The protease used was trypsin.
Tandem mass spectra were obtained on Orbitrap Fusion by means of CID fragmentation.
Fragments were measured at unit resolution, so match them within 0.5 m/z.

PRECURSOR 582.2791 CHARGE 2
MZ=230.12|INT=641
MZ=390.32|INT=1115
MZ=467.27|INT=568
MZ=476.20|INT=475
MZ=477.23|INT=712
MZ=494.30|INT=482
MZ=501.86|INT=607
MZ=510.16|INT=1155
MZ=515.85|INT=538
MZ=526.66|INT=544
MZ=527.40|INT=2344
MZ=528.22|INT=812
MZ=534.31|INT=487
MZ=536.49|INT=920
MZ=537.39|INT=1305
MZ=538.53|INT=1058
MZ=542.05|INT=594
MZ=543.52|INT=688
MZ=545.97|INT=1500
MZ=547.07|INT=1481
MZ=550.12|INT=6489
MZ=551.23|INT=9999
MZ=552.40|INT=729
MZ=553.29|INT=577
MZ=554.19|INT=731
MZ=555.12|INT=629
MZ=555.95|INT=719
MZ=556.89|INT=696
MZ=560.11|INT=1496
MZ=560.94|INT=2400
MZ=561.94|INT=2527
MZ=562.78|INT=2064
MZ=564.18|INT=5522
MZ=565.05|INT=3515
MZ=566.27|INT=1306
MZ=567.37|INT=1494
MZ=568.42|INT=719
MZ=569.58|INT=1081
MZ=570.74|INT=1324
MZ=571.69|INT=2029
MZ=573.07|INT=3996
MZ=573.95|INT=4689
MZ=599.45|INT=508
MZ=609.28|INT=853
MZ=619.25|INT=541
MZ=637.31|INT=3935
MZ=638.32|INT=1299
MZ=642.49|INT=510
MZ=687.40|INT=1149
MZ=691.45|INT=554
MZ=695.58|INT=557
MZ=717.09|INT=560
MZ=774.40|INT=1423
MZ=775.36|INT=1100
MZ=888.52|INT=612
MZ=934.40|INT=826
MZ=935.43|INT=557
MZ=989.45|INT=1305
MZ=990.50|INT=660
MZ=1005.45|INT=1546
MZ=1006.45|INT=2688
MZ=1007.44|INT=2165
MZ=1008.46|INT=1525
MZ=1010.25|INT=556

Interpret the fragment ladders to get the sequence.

For the precursor at m/z 582.2791 in charge state 2+, the neutral mass is 1162.544 Da.

Series: y; read from: C-terminus; start: water plus a proton (19.018):
y? 527.40: +508.38 = a stretch that the mass alone does not identify
y? 687.40: +160.00 = C(+57.02)
y? 774.40: +87.00 = S
From the last y ion to the whole peptide (MH+): 389.15 = C(+57.02) with the terminal +229.16

b ladder (N-terminus first), start = proton (1.007):
b1 390.32: +389.31 = C(+57.02) with the terminal +229.16
b2 477.23: +86.91 = S
b3 637.31: +160.08 = C(+57.02)
b? 888.52: +251.21 = a gap (could be H + N, in either order)
b? 989.45: +100.93 = T
Remaining mass between the last b ion and MH+ - H2O: 156.09 = R

From these steps alone: [TMT6plex]-C[Carbamidomethyl]SC[Carbamidomethyl]{251.21}TR.

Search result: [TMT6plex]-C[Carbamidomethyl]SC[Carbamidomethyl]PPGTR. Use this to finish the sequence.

251.21: PPG, 251.127 by calculation
The whole peptide comes to 1162.543 Da, against 1162.544 measured.

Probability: 95%
Identified fragments: 573.07 [parent-H2O(2+)]; 637.31 [b(3)]; 527.40 [y(5)]; 774.40 [y(7)]; 989.45 [b(7)]; 638.32 [b(3) M+1]; 687.40 [y(6)]; 390.32 [b(1)]; 609.28 [a(3)]; 528.22 [y(5) M+1]; 477.23 [b(2)]; 990.50 [b(7) M+1]; 888.52 [b(6)]; 619.25 [b(3)-H2O]